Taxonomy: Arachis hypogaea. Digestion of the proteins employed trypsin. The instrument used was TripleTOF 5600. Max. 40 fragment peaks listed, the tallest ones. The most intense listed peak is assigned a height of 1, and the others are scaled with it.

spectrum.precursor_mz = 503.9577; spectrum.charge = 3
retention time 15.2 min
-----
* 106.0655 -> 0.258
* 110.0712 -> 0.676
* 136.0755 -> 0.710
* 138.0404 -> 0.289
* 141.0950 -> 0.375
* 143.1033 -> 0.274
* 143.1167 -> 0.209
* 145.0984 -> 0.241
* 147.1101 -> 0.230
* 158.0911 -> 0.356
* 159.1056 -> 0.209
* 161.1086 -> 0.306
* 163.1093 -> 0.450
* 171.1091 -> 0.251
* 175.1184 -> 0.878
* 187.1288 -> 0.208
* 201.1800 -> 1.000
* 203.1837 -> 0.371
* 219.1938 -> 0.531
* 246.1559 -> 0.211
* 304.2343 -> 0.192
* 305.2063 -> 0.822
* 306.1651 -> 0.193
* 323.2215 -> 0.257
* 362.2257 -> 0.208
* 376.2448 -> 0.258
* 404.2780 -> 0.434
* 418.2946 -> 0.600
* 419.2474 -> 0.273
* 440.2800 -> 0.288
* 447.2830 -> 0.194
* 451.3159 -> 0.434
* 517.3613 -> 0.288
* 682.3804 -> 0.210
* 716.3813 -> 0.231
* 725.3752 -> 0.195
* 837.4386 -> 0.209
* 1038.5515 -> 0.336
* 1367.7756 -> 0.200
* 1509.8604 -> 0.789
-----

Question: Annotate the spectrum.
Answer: 175.1184 -> y1 | 246.1559 -> y2 | 716.3813 -> y6 | 418.2946 -> b1 | 1038.5515 -> b6 | 158.0911 -> y1-NH3 | 1509.8604 -> prec | 136.0755 -> imm(Y)

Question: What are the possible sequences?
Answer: (itraq8)-IYGRDELLAR [secure, 99%]

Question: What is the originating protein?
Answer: CP-type G domain-containing protein (Ahy_B03g067223, A0A445A664), residues 272 to 281; number of other genes with the same peptide: 1.